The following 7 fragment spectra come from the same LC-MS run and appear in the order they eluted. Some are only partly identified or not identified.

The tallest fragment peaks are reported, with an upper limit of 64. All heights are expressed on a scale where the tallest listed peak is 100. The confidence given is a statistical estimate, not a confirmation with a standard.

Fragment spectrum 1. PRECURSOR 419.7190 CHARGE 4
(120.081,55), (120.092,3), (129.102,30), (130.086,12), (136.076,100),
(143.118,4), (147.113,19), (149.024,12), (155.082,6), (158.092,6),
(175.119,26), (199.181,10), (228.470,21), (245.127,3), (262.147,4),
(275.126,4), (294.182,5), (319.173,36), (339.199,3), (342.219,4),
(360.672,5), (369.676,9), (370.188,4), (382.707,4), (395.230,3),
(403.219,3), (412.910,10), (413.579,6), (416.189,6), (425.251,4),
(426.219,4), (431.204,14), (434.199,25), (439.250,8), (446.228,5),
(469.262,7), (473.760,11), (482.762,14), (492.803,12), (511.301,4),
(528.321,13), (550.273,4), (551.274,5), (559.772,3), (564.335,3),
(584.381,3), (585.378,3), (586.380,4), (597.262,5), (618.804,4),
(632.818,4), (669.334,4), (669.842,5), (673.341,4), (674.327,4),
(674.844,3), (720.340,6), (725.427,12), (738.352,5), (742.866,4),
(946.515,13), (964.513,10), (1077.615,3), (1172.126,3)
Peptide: LIHDRELSLYDGSR picked at isotope +2
How sure: good, 90%
Elemental formula: C72H116N22O24
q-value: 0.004
Measured neutral mass: 1674.847 Da (M+2 peak)
Order not fixed by the main ion series: L1-E6
What each peak is: [(175.119, "y1"), (262.147, "y2"), (319.173, "y3"), (434.199, "y4"), (597.262, "y5"), (382.707, "b6(2+)"), (439.250, "b7(2+)"), (964.513, "b8"), (482.762, "b8(2+)"), (1077.615, "b9"), (158.092, "y1-NH3"), (245.127, "y2-NH3"), (416.189, "y4-H2O"), (946.515, "b8-H2O"), (473.760, "b8-H2O(2+)"), (669.334, "b11-H2O(2+)"), (669.842, "b11-NH3(2+)"), (199.181, "a2"), (136.076, "Y immonium")]

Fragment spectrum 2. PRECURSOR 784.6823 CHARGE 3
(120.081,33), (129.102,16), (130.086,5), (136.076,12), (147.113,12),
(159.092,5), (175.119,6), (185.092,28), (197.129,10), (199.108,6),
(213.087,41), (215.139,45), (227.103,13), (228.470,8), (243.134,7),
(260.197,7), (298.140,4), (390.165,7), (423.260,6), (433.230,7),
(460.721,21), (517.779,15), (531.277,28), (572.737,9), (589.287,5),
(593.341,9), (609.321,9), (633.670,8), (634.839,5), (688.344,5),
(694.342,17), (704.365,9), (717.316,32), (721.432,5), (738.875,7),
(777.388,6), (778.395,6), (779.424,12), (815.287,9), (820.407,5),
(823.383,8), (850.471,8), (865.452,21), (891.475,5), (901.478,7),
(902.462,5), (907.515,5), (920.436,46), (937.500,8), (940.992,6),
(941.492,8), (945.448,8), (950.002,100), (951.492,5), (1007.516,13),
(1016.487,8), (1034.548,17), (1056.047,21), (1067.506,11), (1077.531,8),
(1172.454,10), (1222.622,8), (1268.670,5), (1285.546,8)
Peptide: S(ph)SSERSTPPYLFPEYPEASK
How sure: speculative, 25%
Not ruled out: SSSERST(ph)PPYLFPEYPEASK [speculative, 25%]; SS(ph)SERSTPPYLFPEYPEASK [speculative, 15%]; SSSERS(ph)TPPYLFPEYPEASK [speculative, 10%]
The doubt is over which residue is modified.
Measured neutral mass: 2351.025 Da
What each peak is (top candidate): [(147.113, "y1"), (531.277, "y5"), (694.342, "y6"), (823.383, "y7"), (920.436, "y8"), (460.721, "y8(2+)"), (1067.506, "y9"), (815.287, "b7"), (1172.454, "b10"), (1285.546, "b11"), (129.102, "y1-H2O"), (130.086, "y1-NH3"), (717.316, "b7-H3PO4"), (298.140, "int PEA"), (390.165, "int PEY"), (120.081, "F immonium"), (136.076, "Y immonium")]

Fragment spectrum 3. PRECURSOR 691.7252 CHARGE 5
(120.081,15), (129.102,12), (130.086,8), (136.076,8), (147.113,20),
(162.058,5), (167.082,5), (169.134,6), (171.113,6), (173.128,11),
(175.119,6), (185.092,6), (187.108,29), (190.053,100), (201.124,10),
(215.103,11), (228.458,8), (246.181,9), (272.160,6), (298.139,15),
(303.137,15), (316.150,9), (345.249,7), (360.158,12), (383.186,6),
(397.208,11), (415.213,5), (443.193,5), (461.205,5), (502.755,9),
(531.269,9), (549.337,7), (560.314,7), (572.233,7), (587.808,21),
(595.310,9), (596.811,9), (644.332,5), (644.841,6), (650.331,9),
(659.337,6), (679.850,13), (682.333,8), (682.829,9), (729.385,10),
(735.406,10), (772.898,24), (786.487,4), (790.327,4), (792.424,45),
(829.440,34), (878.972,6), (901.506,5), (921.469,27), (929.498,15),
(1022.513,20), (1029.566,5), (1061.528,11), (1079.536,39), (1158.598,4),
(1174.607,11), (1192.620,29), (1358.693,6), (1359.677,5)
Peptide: EMIDPDKFCSLCHATFNDPVMAQQHYVGKK picked at isotope +2
How sure: tentative, 60%
Measured neutral mass: 3453.590 Da (M+2 peak)
What each peak is: [(147.113, "y1"), (595.310, "y10(2+)"), (397.208, "y10(3+)"), (644.841, "y11(2+)"), (129.102, "y1-H2O"), (130.086, "y1-NH3"), (120.081, "F immonium"), (136.076, "Y immonium")]

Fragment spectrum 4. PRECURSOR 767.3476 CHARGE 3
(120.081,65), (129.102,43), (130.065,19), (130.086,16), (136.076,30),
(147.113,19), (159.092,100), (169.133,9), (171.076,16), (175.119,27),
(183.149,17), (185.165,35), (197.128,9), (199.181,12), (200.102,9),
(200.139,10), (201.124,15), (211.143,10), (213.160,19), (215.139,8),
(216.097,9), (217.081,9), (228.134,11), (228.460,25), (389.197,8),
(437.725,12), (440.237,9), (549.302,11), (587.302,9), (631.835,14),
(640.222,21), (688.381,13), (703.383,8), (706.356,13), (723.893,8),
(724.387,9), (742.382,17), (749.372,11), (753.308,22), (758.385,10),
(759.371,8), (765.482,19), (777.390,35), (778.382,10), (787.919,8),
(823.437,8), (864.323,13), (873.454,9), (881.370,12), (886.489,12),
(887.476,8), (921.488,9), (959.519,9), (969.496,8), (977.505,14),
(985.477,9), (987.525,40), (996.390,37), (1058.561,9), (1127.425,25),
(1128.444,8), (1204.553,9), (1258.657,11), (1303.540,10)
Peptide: TPLQHEAPLWMDQLCT(-h2o)GCM(ox)K
How sure: good, 85%
Elemental formula: C99H154N26O29S4
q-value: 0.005
Measured neutral mass: 2299.021 Da
Order not fixed by the main ion series: T1-E6, C15-M19
What each peak is: [(147.113, "y1"), (640.222, "y6"), (753.308, "y7"), (881.370, "y8"), (996.390, "y9"), (1127.425, "y10"), (706.356, "b6"), (777.390, "b7"), (389.197, "b7(2+)"), (437.725, "b8(2+)"), (987.525, "b9"), (587.302, "b10(2+)"), (129.102, "y1-H2O"), (130.086, "y1-NH3"), (759.371, "b7-H2O"), (159.092, "W immonium")]

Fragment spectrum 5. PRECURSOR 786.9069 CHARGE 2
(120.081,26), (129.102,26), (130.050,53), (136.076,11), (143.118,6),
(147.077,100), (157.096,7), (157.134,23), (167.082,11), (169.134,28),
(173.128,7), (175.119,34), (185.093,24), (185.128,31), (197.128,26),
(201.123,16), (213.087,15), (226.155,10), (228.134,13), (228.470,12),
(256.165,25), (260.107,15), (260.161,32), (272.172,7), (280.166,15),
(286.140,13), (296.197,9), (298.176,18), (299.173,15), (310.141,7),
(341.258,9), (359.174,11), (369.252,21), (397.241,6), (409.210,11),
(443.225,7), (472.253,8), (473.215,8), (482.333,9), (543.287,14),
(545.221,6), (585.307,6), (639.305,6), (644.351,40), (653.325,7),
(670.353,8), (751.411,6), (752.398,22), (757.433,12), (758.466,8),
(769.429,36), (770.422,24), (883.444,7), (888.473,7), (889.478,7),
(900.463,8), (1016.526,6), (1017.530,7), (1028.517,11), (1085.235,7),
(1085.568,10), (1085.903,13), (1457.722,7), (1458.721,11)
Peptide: LANSGINVMQVADLQ
How sure: firm, 99%
Elemental formula: C66H113N19O23S
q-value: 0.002
Measured neutral mass: 1571.799 Da
Order not fixed by the main ion series: L1-A2, S4-G5, I6-N7, V8-M9, V11-D13
What each peak is: [(147.077, "y1"), (260.161, "y2"), (185.128, "b2"), (299.173, "b3"), (443.225, "b5"), (670.353, "b7"), (900.463, "b9"), (1028.517, "b10"), (130.050, "y1-NH3"), (653.325, "b7-NH3"), (751.411, "b8-H2O"), (752.398, "b8-NH3"), (157.134, "a2"), (286.140, "int VAD"), (359.174, "int VMQ"), (473.215, "int NVMQ")]

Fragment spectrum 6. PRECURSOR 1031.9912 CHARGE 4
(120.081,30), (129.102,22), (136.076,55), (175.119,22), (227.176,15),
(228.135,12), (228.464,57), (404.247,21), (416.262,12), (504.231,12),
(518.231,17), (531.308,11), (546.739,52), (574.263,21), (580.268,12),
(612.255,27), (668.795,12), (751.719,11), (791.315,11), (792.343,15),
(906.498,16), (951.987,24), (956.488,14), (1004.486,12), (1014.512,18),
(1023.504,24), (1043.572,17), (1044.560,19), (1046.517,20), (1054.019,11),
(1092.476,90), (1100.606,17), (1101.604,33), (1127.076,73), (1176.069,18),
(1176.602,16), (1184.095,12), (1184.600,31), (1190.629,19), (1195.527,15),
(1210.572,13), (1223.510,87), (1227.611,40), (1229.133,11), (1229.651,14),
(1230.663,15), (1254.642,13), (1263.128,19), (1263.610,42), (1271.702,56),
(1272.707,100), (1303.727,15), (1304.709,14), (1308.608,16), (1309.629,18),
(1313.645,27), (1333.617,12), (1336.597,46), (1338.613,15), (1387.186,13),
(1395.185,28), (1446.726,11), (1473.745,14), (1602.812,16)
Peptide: RFGAVS(-h2o)CNVCGM(ox)LYTASNPEDETQHLLFHNQFISAVK
How sure: speculative, 35%
Measured neutral mass: 4123.936 Da
What each peak is: [(404.247, "y4"), (906.498, "y8"), (1043.572, "y9"), (1190.629, "y10"), (1303.727, "y11"), (1127.076, "y19(2+)"), (751.719, "y19(3+)"), (1184.095, "y20(2+)"), (1227.611, "y21(2+)"), (1263.128, "y22(2+)"), (1313.645, "y23(2+)"), (1395.185, "y24(2+)"), (531.308, "b5"), (1223.510, "b12"), (612.255, "b12(2+)"), (1336.597, "b13"), (668.795, "b13(2+)"), (129.102, "y1-H2O"), (792.343, "b15-NH3(2+)"), (1195.527, "a12"), (1308.608, "a13"), (228.135, "int GAV"), (120.081, "F immonium"), (136.076, "Y immonium"), (1184.600, "y20(2+) 13C")]

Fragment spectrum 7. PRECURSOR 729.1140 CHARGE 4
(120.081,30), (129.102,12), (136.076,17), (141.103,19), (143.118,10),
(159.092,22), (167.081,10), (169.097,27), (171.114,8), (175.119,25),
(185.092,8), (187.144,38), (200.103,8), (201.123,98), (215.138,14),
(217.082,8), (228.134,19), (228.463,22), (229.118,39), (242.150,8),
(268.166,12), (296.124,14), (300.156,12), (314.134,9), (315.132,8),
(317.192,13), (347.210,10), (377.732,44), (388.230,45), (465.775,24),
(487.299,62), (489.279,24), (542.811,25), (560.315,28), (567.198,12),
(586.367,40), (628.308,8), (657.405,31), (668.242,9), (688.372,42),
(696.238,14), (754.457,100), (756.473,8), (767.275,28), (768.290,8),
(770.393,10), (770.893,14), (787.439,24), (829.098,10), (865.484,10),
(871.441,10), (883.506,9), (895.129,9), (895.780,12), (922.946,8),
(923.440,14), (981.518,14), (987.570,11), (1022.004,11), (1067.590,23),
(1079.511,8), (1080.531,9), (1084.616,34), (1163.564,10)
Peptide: DLAQDEAVWLERGPLEPSEPAVVAAAR and an aluminium ion in place of three protons (+23.958 Da), position not fixed by the fragments
How sure: good, 90%
Measured neutral mass: 2912.427 Da
What each peak is: [(175.119, "y1"), (317.192, "y3"), (388.230, "y4"), (487.299, "y5"), (586.367, "y6"), (657.405, "y7"), (754.457, "y8"), (377.732, "y8(2+)"), (883.506, "y9"), (1067.590, "y11"), (895.780, "y25(3+)"), (229.118, "b2"), (300.156, "b3"), (567.198, "b5"), (696.238, "b6"), (767.275, "b7"), (865.484, "y9-H2O"), (201.123, "a2"), (668.242, "a6"), (141.103, "int PA-CO"), (143.118, "int AV-CO"), (167.081, "int PS-H2O"), (169.097, "int PA"), (171.114, "int AV"), (185.092, "int PS"), (200.103, "int AQ"), (217.082, "int SE"), (242.150, "int VAA"), (268.166, "int GPL"), (296.124, "int EPS-H2O"), (314.134, "int EPS"), (159.092, "W immonium")]

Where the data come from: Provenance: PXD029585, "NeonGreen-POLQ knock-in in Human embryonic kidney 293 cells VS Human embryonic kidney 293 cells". Species sampled: Homo sapiens. Pull-down of endogenously NeonGreen-tagged DNA polymerase theta (Polθ) from nuclear extracts of HEK-293T knock-in cells to identify its binding partners, compared with the same beads incubated in extracts of untagged parental HEK cells. The study addresses how Polθ repairs DNA double-strand breaks in mitosis and interacts with homologous recombination proteins; three independent experiments were analysed. Sample conditions: strain: HEK-293T; material: nuclear extract; extract: mNeonGreen-Trap immunoprecipitation. The sample was digested using trypsin. Tandem mass spectra were obtained on Orbitrap Exploris 480 by means of HCD fragmentation.